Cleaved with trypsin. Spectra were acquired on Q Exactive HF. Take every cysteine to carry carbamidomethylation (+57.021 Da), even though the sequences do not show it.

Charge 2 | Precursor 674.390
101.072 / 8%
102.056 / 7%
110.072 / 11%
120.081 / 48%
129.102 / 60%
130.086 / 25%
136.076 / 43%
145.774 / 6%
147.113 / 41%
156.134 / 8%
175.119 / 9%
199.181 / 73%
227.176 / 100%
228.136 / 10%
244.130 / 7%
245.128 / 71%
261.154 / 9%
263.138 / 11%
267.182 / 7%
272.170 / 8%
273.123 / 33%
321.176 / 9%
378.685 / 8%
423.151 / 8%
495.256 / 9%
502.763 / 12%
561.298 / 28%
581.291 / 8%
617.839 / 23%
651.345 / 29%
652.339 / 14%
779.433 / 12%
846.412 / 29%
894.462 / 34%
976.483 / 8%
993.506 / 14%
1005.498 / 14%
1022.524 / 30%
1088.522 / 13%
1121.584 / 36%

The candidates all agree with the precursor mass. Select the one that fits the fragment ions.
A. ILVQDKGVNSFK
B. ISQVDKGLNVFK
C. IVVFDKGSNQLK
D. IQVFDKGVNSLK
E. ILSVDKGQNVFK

A.

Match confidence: probable, 90%
Interpreted peaks: immonium Q 101.072; immonium F 120.081; y1-H2O 129.102; y1-NH3 130.086; y1 147.113; a2 199.181; b2 227.176; int. DK 244.130; y4 495.256; y9-H2O²⁺ 502.763; y10²⁺ 561.298; y11²⁺ 617.839; y6 651.345; y7 779.433; y8 894.462; y9-NH3 1005.498; y9 1022.524; y10 1121.584